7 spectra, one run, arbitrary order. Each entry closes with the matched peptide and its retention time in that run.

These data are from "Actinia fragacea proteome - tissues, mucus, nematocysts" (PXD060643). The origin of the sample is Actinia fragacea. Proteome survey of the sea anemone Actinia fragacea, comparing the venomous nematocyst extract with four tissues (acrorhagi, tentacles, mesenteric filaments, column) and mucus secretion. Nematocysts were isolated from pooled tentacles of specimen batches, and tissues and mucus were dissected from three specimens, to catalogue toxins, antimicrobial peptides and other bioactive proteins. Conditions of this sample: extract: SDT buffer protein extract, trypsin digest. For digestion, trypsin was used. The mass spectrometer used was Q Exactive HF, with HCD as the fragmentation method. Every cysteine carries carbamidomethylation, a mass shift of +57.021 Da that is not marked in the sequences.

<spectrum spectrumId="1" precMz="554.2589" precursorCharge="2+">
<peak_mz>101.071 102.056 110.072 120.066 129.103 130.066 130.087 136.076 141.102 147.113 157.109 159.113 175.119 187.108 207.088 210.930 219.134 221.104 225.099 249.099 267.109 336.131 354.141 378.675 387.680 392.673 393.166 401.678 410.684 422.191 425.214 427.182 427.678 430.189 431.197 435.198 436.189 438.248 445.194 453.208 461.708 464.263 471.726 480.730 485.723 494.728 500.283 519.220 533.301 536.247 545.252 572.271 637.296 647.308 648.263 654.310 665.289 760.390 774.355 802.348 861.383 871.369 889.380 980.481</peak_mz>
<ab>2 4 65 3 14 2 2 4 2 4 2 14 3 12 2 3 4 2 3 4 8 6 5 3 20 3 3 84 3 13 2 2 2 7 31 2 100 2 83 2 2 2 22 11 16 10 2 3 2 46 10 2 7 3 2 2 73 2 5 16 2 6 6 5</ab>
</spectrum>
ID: RTYDEHSVT
Reliability: 98%
Not ruled out: none found
Explained peaks: {"102.056": "y1-H2O", "110.072": "H immonium", "120.066": "y1", "136.076": "Y immonium", "159.113": "internal SV-CO", "187.108": "internal SV", "207.088": "internal HS-H2O", "219.134": "y2", "225.099": "internal HS", "249.099": "internal EH-H2O", "267.109": "internal EH", "336.131": "internal EHS-H2O", "354.141": "internal EHS", "392.673": "b6-H2O²⁺", "393.166": "b6-NH3²⁺", "401.678": "b6²⁺", "425.214": "y4-H2O", "436.189": "b7-H2O²⁺", "445.194": "b7²⁺", "453.208": "internal EHSV", "485.723": "b8-H2O²⁺", "494.728": "b8²⁺", "519.220": "b4-NH3", "536.247": "b4", "545.252": "parent-H2O²⁺", "572.271": "y5", "637.296": "a5", "648.263": "b5-NH3", "665.289": "b5", "774.355": "a6", "802.348": "b6", "861.383": "a7", "871.369": "b7-H2O", "889.380": "b7"}
RT: 9.5 min

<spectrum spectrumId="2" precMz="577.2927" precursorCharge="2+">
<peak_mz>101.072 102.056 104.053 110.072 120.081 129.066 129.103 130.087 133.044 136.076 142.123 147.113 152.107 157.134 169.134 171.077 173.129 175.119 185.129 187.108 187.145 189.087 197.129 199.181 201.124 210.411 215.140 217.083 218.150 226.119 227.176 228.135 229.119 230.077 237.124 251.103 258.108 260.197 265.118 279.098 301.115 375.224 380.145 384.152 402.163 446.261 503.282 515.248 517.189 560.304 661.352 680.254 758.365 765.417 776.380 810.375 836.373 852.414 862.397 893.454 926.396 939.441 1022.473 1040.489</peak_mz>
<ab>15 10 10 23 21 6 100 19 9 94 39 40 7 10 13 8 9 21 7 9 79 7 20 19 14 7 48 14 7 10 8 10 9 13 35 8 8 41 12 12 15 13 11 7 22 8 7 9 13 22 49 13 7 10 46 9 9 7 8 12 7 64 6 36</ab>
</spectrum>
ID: ITYDTGGADIK
Reliability: 99%
Not ruled out: none found
Explained peaks: {"101.072": "internal GA-CO", "129.066": "internal GA", "129.103": "y1-H2O", "130.087": "y1-NH3", "136.076": "Y immonium", "147.113": "y1", "187.145": "a2", "189.087": "internal DT-CO", "197.129": "b2-H2O", "201.124": "internal DI-CO", "215.140": "b2", "217.083": "internal DT", "229.119": "internal DI", "237.124": "internal TY-CO", "251.103": "internal YD-CO", "260.197": "y2", "265.118": "internal TY", "279.098": "internal YD", "301.115": "internal GGAD", "375.224": "y3", "380.145": "internal TYD", "446.261": "y4", "503.282": "y5", "560.304": "y6", "661.352": "y7", "758.365": "y8-H2O", "776.380": "y8", "939.441": "y9", "1022.473": "y10-H2O", "1040.489": "y10"}
RT: 26.6 min

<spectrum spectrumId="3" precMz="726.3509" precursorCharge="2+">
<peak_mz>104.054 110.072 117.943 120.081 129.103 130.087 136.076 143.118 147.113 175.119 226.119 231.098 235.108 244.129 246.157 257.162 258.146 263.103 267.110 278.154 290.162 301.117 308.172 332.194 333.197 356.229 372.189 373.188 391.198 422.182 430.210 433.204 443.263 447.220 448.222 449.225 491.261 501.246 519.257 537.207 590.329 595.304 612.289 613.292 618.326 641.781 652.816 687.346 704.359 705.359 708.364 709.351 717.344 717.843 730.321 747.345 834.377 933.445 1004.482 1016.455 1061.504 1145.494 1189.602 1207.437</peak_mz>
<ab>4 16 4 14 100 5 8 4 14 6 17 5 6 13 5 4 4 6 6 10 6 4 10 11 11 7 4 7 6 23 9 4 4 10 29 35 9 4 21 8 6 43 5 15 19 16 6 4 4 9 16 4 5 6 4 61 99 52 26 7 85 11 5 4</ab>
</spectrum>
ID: FDKGAVSPIDCSR
Reliability: 99%
Not ruled out: none found
Explained peaks: {"120.081": "F immonium", "175.119": "y1", "235.108": "a2", "244.129": "internal DK", "257.162": "internal KGA", "258.146": "internal AVS", "263.103": "b2", "356.229": "internal KGAV", "372.189": "internal DKGA", "373.188": "b3-H2O", "391.198": "b3", "422.182": "y3", "430.210": "b4-H2O", "448.222": "b4", "491.261": "a5", "501.246": "b5-H2O", "519.257": "b5", "537.207": "y4", "590.329": "a6", "595.304": "y11²⁺", "618.326": "b6", "652.816": "y12²⁺", "687.346": "b7-H2O", "705.359": "b7", "717.344": "parent-H2O²⁺", "717.843": "parent-NH3²⁺", "730.321": "y6-NH3", "747.345": "y6", "834.377": "y7", "933.445": "y8", "1004.482": "y9", "1061.504": "y10", "1189.602": "y11"}
RT: 24.1 min

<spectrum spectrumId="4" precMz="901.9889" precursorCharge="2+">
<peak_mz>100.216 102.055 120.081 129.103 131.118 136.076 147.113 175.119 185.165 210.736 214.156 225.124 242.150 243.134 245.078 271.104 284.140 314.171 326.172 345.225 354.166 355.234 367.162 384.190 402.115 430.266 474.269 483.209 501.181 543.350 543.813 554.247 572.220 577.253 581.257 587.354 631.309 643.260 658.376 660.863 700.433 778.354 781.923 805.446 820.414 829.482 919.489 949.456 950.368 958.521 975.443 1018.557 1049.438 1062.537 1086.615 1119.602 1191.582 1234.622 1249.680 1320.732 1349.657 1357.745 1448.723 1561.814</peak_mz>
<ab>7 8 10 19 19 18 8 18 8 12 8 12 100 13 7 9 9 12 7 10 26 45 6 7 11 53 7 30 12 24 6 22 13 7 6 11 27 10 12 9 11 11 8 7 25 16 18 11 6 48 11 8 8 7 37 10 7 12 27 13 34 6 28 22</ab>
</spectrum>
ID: IQLVDDTVNFDLPSVK
Reliability: 90%
Not ruled out: none found
Explained peaks: {"120.081": "F immonium", "129.103": "y1-H2O", "147.113": "y1", "214.156": "a2", "225.124": "b2-NH3", "242.150": "b2", "326.172": "internal DLP", "355.234": "b3", "430.266": "y4", "543.350": "y5", "658.376": "y6", "805.446": "y7", "919.489": "y8", "1018.557": "y9", "1119.602": "y10", "1234.622": "y11", "1349.657": "y12", "1448.723": "y13", "1561.814": "y14"}
RT: 71.1 min

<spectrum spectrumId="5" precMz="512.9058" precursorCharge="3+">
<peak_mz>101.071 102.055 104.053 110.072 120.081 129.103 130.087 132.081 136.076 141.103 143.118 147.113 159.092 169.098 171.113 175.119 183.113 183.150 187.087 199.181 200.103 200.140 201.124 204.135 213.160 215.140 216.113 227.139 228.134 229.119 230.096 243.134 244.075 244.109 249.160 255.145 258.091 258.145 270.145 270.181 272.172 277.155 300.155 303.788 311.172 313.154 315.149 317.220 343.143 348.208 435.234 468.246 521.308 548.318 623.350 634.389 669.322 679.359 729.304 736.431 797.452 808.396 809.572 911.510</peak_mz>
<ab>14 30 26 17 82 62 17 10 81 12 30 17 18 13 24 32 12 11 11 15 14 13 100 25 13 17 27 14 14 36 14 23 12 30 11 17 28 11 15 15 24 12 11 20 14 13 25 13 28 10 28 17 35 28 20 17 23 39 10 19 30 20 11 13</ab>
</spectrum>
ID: GWEPCVEMLYPR
Reliability: 99%
Not ruled out: none found
Explained peaks: {"102.055": "E immonium", "104.053": "M immonium", "136.076": "Y immonium", "159.092": "W immonium", "175.119": "y1", "216.113": "a2", "244.109": "b2", "255.145": "y2-NH3", "272.172": "y2", "435.234": "y3", "548.318": "y4", "679.359": "y5", "729.304": "b6", "808.396": "y6"}
RT: 64.8 min

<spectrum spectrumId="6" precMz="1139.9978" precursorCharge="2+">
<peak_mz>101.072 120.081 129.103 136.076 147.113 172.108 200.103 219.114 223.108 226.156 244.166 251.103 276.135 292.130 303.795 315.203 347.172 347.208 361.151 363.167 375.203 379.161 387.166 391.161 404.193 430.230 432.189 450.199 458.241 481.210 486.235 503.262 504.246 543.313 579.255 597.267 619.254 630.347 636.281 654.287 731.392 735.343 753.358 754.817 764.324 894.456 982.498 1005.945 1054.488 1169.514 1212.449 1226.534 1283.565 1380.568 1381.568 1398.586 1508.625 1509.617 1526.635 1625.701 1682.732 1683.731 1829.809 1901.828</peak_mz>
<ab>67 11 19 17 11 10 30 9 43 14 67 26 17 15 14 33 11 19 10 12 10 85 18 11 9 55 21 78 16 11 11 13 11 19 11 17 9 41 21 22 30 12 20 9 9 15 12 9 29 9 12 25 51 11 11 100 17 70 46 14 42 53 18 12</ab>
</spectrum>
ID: SYQAFGVQN(+0.98)GGDCYTSIDAPK
Reliability: 99%
Not ruled out: none found
Explained peaks: {"101.072": "Q immonium", "120.081": "F immonium", "129.103": "y1-H2O", "136.076": "Y immonium", "147.113": "y1", "172.108": "internal QA-CO", "200.103": "internal QA", "219.114": "internal AF", "223.108": "a2", "226.156": "y2-H2O", "244.166": "y2", "251.103": "b2", "276.135": "internal AFG", "292.130": "internal YQ", "315.203": "y3", "347.172": "internal QAF", "361.151": "b3-H2O", "363.167": "internal YQA", "375.203": "internal AFGV", "379.161": "b3", "404.193": "internal QAFG", "430.230": "y4", "432.189": "b4-H2O", "450.199": "b4", "543.313": "y5", "579.255": "b5-H2O", "597.267": "b5", "630.347": "y6", "636.281": "b6-H2O", "654.287": "b6", "731.392": "y7", "735.343": "b7-H2O", "753.358": "b7", "754.817": "y14-H2O²⁺", "894.456": "y8", "1005.945": "y19-H2O²⁺", "1054.488": "y9", "1169.514": "y10", "1226.534": "y11", "1283.565": "y12", "1380.568": "y13-H2O", "1381.568": "y13-NH3", "1398.586": "y13", "1508.625": "y14-H2O", "1509.617": "y14-NH3", "1526.635": "y14", "1625.701": "y15", "1682.732": "y16", "1683.731": "y16 isotope", "1829.809": "y17"}
RT: 53.0 min

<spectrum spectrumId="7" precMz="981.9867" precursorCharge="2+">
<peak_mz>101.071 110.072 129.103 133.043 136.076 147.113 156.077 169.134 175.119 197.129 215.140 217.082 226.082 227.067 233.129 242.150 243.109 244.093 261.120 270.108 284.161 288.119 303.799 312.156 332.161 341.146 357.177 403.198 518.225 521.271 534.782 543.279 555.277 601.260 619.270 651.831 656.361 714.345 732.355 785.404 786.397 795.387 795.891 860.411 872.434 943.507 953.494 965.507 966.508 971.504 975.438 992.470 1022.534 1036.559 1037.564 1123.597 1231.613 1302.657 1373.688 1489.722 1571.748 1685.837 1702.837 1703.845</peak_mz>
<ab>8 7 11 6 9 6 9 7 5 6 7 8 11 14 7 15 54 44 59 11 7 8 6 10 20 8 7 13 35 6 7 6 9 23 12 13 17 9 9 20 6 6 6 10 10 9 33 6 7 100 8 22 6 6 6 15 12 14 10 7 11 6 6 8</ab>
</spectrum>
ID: KGEDLLESVPYAADTIQN
Reliability: 99%
Not ruled out: none found
Explained peaks: {"101.071": "Q immonium", "136.076": "Y immonium", "169.134": "internal VP-CO", "197.129": "internal VP", "215.140": "internal TI", "217.082": "internal ES", "242.150": "internal IQ", "243.109": "y2-H2O", "244.093": "y2-NH3", "261.120": "y2", "270.108": "internal ADT-H2O", "284.161": "internal SVP", "288.119": "internal ADT", "332.161": "internal PYA", "357.177": "y3-NH3", "403.198": "internal PYAA", "518.225": "internal PYAAD", "534.782": "b10²⁺", "543.279": "b5", "619.270": "internal PYAADT", "651.831": "b12²⁺", "656.361": "b6", "714.345": "y7-H2O", "732.355": "y7", "785.404": "b7", "795.387": "b15²⁺", "795.891": "b15²⁺ isotope", "872.434": "b8", "943.507": "a9", "953.494": "b9-H2O", "971.504": "b9", "975.438": "y9-NH3", "992.470": "y9", "1231.613": "b11", "1302.657": "b12", "1373.688": "b13", "1571.748": "b15-H2O", "1685.837": "b16-NH3", "1702.837": "b16", "1703.845": "b16 isotope"}
RT: 62.8 min